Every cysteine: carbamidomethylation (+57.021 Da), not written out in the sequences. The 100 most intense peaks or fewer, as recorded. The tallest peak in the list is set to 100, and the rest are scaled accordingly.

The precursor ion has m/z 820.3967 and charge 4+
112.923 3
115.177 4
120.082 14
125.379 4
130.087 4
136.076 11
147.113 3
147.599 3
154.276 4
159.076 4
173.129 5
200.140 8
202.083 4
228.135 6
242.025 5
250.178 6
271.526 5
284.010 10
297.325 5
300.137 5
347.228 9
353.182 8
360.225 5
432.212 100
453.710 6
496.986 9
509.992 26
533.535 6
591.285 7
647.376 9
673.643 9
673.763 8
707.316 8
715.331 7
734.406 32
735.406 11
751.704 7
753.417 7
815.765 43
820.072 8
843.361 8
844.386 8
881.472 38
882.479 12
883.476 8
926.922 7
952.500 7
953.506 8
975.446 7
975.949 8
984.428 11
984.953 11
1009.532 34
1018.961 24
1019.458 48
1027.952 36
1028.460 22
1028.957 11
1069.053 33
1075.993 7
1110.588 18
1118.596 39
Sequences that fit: {"ADYPQSHVSSDTASHTPSVSITGAFSNSVSLK isolated at M+1": 0.90}
Formula: C140H217N39O52
Calculated mass: 3276.5535 Da
Cleavages seen: 10 of 31
Protein match: Uncharacterized protein C19orf44 (C19orf44, Q9H6X5)
Location: 296-327
Stretches of unproven order: A1-V19, N27-V29, S30-L31
Assignments: b20-NH3++ at 1019.46, y8+ at 881.47, b20++ at 1027.95, y10+ at 1009.53, y7+ at 734.41, b20-H2O++ at 1018.96, b20++ 13C at 1028.46, y11+ at 1110.59, imm(F) at 120.08, y8+ 13C at 882.48, b20++ 13C2 at 1028.96, imm(Y) at 136.08, y7+ 13C at 735.41, b19++ at 984.43, y3+ at 347.23, y6+ at 647.38, y9+ 13C at 953.51, b19-H2O++ 13C at 975.95, y8+ 13C2 at 883.48, b21-NH3++ at 1075.99, y9+ at 952.50, b19-H2O++ at 975.45, internal SN at 202.08, a2+ at 159.08, y1-NH3+ at 130.09, y1+ at 147.11

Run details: Sample: Homo sapiens. Peptides were generated by digestion with trypsin. Fragmentation was done with HCD.